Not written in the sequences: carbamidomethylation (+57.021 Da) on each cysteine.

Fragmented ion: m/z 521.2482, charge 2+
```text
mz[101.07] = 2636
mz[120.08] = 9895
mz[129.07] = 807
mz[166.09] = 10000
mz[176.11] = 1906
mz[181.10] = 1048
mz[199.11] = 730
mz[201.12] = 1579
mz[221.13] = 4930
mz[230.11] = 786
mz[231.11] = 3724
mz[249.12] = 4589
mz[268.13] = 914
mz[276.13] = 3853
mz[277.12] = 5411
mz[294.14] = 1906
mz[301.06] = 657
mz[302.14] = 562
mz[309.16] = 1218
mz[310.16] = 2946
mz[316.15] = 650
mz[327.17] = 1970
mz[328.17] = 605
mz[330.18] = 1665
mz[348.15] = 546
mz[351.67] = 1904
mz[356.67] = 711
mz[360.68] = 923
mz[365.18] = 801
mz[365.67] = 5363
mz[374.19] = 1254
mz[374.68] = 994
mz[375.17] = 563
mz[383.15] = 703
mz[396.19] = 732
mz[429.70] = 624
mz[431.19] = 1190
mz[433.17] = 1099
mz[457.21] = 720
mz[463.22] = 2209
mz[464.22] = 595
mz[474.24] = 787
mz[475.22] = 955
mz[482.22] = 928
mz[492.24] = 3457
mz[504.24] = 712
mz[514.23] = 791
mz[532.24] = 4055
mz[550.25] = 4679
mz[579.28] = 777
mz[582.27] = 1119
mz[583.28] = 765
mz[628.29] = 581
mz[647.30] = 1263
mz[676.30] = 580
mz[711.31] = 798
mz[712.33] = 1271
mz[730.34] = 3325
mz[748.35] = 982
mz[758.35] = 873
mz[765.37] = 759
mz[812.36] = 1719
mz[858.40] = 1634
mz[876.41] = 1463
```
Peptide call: FTVDSPTQF (confidence 99%)
Molecular formula: C48H68N10O16
Calculated mass: 1040.4815 Da
Matched intensity: 69%
Bond coverage: 6 of 8
Protein: Bacterial extracellular solute-binding protein (FEAC_02050, A0A0D8FX36)
Residues: 162-170
Marked peaks: 101.07 (imm Q) | 120.08 (imm F) | 166.09 (y1) | 181.10 (int PT-H2O) | 199.11 (int PT) | 201.12 (int TV) | 221.13 (a2) | 230.11 (int TQ) | 231.11 (b2-H2O) | 249.12 (b2) | 276.13 (y2-H2O) | 277.12 (y2-NH3) | 294.14 (y2) | 302.14 (int VDS) | 309.16 (int PTQ-H2O) | 316.15 (int TVD) | 327.17 (int PTQ) | 330.18 (b3-H2O) | 463.22 (b4) | 474.24 (y4-H2O) | 475.22 (y4-NH3) | 492.24 (y4) | 532.24 (b5-H2O) | 550.25 (b5) | 579.28 (y5) | 647.30 (b6) | 676.30 (y6-H2O) | 730.34 (b7-H2O) | 748.35 (b7) | 858.40 (b8-H2O) | 876.41 (b8)

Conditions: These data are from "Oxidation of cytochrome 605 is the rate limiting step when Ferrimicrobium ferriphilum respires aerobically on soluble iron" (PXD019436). The sample was prepared from Ferrimicrobium acidiphilum DSM 19497. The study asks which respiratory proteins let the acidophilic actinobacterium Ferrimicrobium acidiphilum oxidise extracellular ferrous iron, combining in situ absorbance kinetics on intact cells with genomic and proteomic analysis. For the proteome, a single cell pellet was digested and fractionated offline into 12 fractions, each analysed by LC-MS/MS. Experimental condition: strain: DSM 19497; material: cells. Protease for the digest: trypsin. Data were collected with HCD fragmentation on Orbitrap Fusion.